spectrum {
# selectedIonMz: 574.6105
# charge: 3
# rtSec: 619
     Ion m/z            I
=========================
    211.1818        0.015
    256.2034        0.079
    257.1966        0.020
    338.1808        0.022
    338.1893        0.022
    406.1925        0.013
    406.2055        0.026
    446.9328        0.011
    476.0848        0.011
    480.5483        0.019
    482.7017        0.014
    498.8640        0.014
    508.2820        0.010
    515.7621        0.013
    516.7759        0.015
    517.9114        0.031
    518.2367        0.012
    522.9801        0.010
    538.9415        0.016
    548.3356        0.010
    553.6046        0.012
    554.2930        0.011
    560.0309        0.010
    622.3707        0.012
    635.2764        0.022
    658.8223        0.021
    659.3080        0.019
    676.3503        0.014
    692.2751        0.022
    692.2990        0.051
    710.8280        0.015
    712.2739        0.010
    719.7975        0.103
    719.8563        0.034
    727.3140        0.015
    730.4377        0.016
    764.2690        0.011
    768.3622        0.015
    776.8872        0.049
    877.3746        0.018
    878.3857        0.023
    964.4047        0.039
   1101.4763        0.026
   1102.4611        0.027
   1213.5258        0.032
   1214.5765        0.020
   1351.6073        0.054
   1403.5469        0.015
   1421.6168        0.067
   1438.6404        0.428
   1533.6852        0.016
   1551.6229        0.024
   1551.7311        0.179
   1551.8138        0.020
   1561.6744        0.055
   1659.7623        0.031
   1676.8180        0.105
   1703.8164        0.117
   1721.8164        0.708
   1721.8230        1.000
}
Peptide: [Carbamidomethyl]-LISHLHSGQGNDGSSR [80%]
Fragment assignments: 256.2034 is a2, 338.1808 is internal-ISH, 406.2055 is y4, 482.7017 is y10++, 508.2820 is b4, 517.9114 is y15+++, 635.2764 is y6, 658.8223 is b12++, 692.2990 is y7, 710.8280 is y14-H2O++, 877.3746 is y9, 964.4047 is y10, 1101.4763 is y11, 1351.6073 is y13, 1421.6168 is y14-NH3, 1438.6404 is y14, 1551.7311 is y15, 1721.8230 is parent

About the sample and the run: Enzymatic digestion was performed using trypsin. For these measurements the instrument was autoflex and fragmentation was done by CID.